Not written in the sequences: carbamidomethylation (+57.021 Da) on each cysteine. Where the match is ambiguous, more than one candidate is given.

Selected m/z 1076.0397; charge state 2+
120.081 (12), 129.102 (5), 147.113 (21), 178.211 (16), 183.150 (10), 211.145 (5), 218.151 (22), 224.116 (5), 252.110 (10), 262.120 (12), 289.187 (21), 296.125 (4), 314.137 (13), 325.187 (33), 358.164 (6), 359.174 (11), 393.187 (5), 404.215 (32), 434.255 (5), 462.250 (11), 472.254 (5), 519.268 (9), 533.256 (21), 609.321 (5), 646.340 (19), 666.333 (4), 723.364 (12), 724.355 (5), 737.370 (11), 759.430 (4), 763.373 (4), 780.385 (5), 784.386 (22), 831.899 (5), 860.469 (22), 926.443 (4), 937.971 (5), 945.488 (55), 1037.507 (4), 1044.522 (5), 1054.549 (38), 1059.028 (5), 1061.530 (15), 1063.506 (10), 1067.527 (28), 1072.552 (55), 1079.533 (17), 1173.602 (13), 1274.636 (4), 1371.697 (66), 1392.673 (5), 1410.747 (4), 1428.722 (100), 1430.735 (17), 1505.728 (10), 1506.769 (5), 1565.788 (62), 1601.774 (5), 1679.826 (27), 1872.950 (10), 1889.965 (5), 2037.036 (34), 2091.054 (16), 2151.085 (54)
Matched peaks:
147.113	y(1) +K
218.151	y(2) +A
289.187	y(3) +A
404.215	y(4) +D
533.256	y(5) +E
646.340	y(6) +L
759.430	y(7) +L
860.469	y(8) +T
1072.552	y(10) +PD
1173.602	y(11) +T
1274.636	y(12) +T
1371.697	y(13) +P
1428.722	y(14) +G
1565.788	y(15) +H
1679.826	y(16) +N
1889.965	y(18) +PI
945.488	y(18) 2+
2037.036	y(19) +F
262.120	b(2) +(+43.01)-AF
359.174	b(3) +P
472.254	b(4) +I
723.364	b(6) +NH
780.385	b(7) +G
1079.533	b(10) +PTT
1392.673	b(13) +PDT
1505.728	b(14) +L
129.102	y(1)-H2O
1054.549	y(10)-H2O
831.899	y(16)-NH3 2+
1872.950	y(18)-NH3
1061.530	b(10)-H2O
1601.774	b(15)-NH3
1067.527	parent-NH3 2+
2151.085	parent
183.150	int(PI-CO)
211.145	int(PI)
224.116	int(NH-CO)
252.110	int(NH)
296.125	int(TPD-H2O)
314.137	int(TPD)
325.187	int(PIN)
358.164	int(LED)
393.187	int(HGPT)
462.250	int(PINH)
519.268	int(PINHG)
120.081	F immonium
Best candidate: (+43.01)-AFPINHGPTTPDTLLEDAAK
Estimated confidence: 85%
Also possible: -
Formula: C95H147N25O32 | Calculated mass: 2150.0644 Da | Explained intensity: 87% | Cleavages seen: 18 of 19 | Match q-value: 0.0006 | Taxon: Trichoplusia ni | Neutral mass: 2150.065 Da

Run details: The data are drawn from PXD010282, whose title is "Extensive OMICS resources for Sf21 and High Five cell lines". Species in the dataset: Spodoptera frugiperda and Trichoplusia ni. Sample details: strain: High Five; material: cells; extract: tryptic peptides, high pH reversed-phase prefractionated; method: MaxQuant Andromeda peak list, HCD FTMS. The digestion used trypsin. These are deconvoluted peaks, so an ion of higher charge, the precursor included, can appear at its 1+ m/z.